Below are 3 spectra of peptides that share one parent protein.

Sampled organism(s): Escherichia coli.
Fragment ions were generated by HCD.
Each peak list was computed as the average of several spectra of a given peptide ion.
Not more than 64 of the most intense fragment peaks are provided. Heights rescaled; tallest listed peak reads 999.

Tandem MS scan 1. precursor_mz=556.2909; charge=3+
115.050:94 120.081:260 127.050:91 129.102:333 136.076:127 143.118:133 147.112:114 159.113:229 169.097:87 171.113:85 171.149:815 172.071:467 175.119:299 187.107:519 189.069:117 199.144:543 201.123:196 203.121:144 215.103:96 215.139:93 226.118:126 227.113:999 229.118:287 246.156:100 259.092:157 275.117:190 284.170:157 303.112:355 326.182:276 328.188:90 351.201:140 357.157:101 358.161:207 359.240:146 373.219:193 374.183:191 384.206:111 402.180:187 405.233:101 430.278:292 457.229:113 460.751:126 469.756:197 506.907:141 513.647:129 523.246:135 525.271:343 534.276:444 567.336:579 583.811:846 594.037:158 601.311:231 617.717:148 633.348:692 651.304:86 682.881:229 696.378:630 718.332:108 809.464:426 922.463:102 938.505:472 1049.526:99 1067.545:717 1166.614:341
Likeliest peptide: GGGMVVVEELEHALAR (firm)
What each peak is: [(583.811, "y10++"), (171.149, "int. VV-CO"), (1067.545, "y9"), (633.348, "y11++"), (696.378, "y6"), (567.336, "y5"), (199.144, "int. VV"), (938.505, "y8"), (172.071, "b3"), (534.276, "y9++"), (809.464, "y7"), (303.112, "b4"), (525.271, "y9-H2O++"), (1166.614, "y10"), (175.119, "y1"), (430.278, "y4"), (229.118, "int. VE"), (682.881, "y12++"), (358.161, "int. VEE"), (469.756, "y8++"), (201.123, "int. VE-CO"), (374.183, "a5"), (275.117, "a4"), (402.180, "b5"), (259.092, "int. EE"), (284.170, "y5++"), (359.240, "y3"), (460.751, "y8-H2O++"), (189.069, "int. GM"), (457.229, "int. VVEE"), (405.233, "y7++"), (246.156, "y2"), (115.050, "b2"), (328.188, "int. VVE")]

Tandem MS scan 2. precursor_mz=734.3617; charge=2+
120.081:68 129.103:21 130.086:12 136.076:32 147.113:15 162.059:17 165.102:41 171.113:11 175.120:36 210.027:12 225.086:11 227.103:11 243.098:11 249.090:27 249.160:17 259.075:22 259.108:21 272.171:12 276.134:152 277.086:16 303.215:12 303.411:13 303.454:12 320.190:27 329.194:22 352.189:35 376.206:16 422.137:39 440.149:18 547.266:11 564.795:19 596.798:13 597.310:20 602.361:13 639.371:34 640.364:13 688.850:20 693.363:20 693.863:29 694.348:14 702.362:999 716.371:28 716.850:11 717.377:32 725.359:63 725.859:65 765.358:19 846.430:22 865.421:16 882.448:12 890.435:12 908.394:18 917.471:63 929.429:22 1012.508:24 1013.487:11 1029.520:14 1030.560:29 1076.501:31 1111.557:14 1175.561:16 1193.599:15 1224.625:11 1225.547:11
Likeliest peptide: FQVFGADAM(+15.99)RGPR (firm)
What each peak is: [(702.362, "precursor-CH4SO++"), (276.134, "b2"), (120.081, "F immonium"), (725.859, "precursor-NH3++"), (725.359, "precursor-H2O++"), (175.120, "y1"), (352.189, "y6++"), (639.371, "y6-CH4SO"), (1076.501, "y10-NH3"), (320.190, "y6-CH4SO++"), (329.194, "y3"), (929.429, "y9-NH3"), (259.108, "b2-NH3"), (765.358, "b7"), (564.795, "y11-CH4SO++"), (1175.561, "y11-NH3"), (1029.520, "y10-CH4SO"), (640.364, "y6-CH4SO 13C"), (596.798, "y11++"), (272.171, "y2"), (882.448, "y9-CH4SO"), (547.266, "y10++")]

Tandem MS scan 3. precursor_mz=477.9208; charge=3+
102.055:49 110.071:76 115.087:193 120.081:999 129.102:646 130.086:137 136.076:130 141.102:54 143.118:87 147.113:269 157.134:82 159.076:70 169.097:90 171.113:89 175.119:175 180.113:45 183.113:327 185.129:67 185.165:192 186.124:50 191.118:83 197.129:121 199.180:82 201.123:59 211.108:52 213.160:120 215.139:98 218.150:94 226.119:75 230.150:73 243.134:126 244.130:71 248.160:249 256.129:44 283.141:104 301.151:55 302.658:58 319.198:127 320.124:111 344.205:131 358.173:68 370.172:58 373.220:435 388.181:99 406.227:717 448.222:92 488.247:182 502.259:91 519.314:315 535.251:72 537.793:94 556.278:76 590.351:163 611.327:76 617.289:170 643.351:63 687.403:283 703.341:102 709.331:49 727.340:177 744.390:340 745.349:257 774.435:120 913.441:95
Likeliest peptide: E(-18.01)VFGDKSPAISATK (firm)
What each peak is: [(120.081, "F immonium"), (406.227, "y4"), (129.102, "y1-H2O"), (183.113, "a2"), (519.314, "y5"), (687.403, "y7"), (147.113, "y1"), (745.349, "b7"), (248.160, "y2"), (727.340, "b7-H2O"), (590.351, "y6"), (130.086, "y1-NH3"), (344.205, "y7++"), (319.198, "y3"), (774.435, "y8"), (320.124, "int. FGD"), (388.181, "int. GDKS"), (913.441, "b9"), (537.793, "y11++"), (448.222, "b9-H2O++"), (169.097, "int. PA"), (157.134, "int. AI-CO"), (611.327, "y12++"), (230.150, "y2-H2O"), (244.130, "int. DK"), (159.076, "int. SA"), (358.173, "b3"), (185.129, "int. AI"), (201.123, "int. IS"), (301.151, "int. GDK"), (141.102, "int. PA-CO"), (211.108, "b2"), (256.129, "int. SPA")]

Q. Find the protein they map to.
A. 3-oxoacyl-[acyl-carrier-protein] synthase 1 (fabB, P0A953).

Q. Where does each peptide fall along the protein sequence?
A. FQVFGADAMRGPR (112-124), GGGMVVVEELEHALAR (234-249), EVFGDKSPAISATK (315-328).

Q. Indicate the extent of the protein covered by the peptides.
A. 43 out of 406 residues (11%).